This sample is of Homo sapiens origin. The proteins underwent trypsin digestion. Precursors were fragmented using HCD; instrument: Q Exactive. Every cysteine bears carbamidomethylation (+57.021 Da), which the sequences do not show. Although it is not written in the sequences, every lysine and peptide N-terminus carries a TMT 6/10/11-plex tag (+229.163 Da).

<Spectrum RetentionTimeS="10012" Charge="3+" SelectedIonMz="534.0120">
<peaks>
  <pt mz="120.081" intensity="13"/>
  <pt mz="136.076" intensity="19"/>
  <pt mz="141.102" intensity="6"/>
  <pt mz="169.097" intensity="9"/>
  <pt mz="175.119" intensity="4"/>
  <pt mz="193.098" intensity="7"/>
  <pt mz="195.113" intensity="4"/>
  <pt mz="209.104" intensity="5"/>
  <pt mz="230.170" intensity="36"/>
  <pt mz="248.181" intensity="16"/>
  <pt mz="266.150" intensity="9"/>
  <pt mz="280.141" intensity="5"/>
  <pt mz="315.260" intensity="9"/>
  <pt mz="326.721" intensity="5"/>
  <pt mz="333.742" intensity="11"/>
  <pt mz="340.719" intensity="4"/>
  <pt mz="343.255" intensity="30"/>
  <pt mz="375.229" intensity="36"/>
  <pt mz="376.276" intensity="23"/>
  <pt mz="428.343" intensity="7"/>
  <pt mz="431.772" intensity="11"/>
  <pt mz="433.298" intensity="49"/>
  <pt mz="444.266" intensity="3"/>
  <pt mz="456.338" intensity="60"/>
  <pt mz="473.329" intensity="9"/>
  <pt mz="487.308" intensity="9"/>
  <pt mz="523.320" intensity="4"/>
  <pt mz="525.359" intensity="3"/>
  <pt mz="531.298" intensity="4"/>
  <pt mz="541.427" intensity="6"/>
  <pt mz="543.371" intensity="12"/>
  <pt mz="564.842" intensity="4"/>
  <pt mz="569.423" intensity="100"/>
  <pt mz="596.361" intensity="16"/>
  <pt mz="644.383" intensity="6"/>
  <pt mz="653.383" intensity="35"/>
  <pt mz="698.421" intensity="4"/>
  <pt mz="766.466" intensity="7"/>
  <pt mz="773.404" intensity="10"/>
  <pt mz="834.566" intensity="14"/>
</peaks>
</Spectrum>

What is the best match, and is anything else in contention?
1. LIIPPALGYGK - very high, 99%

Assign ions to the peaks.
immonium Y at 136.076, internal PA-CO at 141.102, internal PA at 169.097, internal PP at 195.113, cleaved tag at 230.170, internal PPA at 266.150, a1 at 315.260, b1 at 343.255, y1 at 376.276, a2 at 428.343, y2 at 433.298, b2 at 456.338, a3 at 541.427, b3 at 569.423, y3 at 596.361, y4 at 653.383, y5 at 766.466, b6 at 834.566

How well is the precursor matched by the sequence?
Calculated m/z 534.0128 implies an error of -1.5 ppm.

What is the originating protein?
Peptidyl-prolyl cis-trans isomerase FKBP14 (FKBP14, Q9NWM8), residues 103 to 113.

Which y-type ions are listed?
y1, y2, y3, y4 and y5.

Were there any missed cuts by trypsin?
No missed sites.